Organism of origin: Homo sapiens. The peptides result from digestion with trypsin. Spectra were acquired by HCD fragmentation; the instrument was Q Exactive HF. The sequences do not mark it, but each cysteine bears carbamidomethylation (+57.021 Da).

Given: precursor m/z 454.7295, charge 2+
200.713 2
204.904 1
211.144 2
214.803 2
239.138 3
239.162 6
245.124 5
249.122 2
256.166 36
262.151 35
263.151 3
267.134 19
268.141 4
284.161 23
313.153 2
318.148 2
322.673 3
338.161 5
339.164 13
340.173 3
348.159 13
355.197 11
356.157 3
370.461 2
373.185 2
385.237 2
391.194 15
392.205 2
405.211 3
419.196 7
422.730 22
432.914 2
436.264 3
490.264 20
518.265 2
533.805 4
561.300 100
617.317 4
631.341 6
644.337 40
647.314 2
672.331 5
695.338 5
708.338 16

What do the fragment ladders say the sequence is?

Since the precursor at m/z 454.7295 has charge 2+, its neutral mass is 907.444 Da.

y series (read from the C-terminus; start 19.018, water plus a proton):
y2 262.151: +243.133 = a gap that fits D + K, or R + S (order open)
y3 391.194: +129.043 = E
y4 490.264: +99.070 = V
y5 561.300: +71.036 = A
y6 708.338: +147.038 = M(+15.99)
Last y ion to whole peptide (MH+): 200.11 = a gap that fits L/I + S, or T + V (order open)

Start at 1.007 (a proton) and follow the b series from the N-terminus:
b(n) 348.159: +347.152 = a gap that this step does not resolve
b(n) 419.196: +71.037 = A
b(n) 518.265: +99.069 = V
b(n) 647.314: +129.049 = E
Delta (MH+ - H2O - last b): 243.13 = a gap that fits D + K, or R + S (order open)

That gives {200.11}M(ox)AVE{243.133}; these steps do not settle the rest.

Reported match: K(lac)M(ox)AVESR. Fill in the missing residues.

K(lac) weighs 200.116, for the gap of 200.11.
SR weighs 243.133, for the gap of 243.133.
Its calculated mass is 907.443 Da, and the precursor gives 907.444.

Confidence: 0.90
Peaks accounted for: 262.151 y2; 391.194 y3; 490.264 y4; 561.300 y5; 708.338 y6; 348.159 b2; 419.196 b3; 518.265 b4; 647.314 b5; 245.124 y2-NH3; 373.185 y3-H2O; 644.337 y6-CH4SO; 284.161 b2-CH4SO; 355.197 b3-CH4SO; 422.730 parent-CH4SO^2; 318.148 internal-M(ox)AV